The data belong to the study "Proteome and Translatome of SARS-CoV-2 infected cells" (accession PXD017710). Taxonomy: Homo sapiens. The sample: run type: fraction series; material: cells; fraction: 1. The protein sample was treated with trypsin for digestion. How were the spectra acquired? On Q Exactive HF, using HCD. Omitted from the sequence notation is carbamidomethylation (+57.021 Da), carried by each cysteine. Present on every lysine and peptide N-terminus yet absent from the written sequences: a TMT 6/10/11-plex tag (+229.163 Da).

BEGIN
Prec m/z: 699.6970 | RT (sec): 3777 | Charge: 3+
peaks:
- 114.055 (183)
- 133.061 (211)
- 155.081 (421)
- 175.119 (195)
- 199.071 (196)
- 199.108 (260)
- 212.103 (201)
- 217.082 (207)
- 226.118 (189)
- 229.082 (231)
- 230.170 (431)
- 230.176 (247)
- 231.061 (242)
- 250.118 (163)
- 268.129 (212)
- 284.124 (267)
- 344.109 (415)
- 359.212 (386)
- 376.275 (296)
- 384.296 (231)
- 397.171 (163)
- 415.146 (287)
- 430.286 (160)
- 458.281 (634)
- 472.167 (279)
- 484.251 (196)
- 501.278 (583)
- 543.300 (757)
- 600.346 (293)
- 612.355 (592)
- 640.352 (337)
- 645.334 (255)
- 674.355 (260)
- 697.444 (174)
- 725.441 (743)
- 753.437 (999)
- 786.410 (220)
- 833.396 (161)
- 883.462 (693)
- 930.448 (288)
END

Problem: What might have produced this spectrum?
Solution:
1) EVPGLSGSEEPGEVPQTR (confidence 99%)

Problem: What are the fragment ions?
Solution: 175.119 [y1] | 230.170 [whole tag] | 284.124 [int. EPG] | 359.212 [b1] | 430.286 [a2] | 458.281 [b2] | 484.251 [y4-NH3] | 501.278 [y4] | 600.346 [y5] | 612.355 [b4] | 697.444 [a5] | 725.441 [b5] | 786.410 [y7] | 883.462 [y8]

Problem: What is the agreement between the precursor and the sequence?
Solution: A theoretical m/z of 699.6936 puts the error at +4.9 ppm.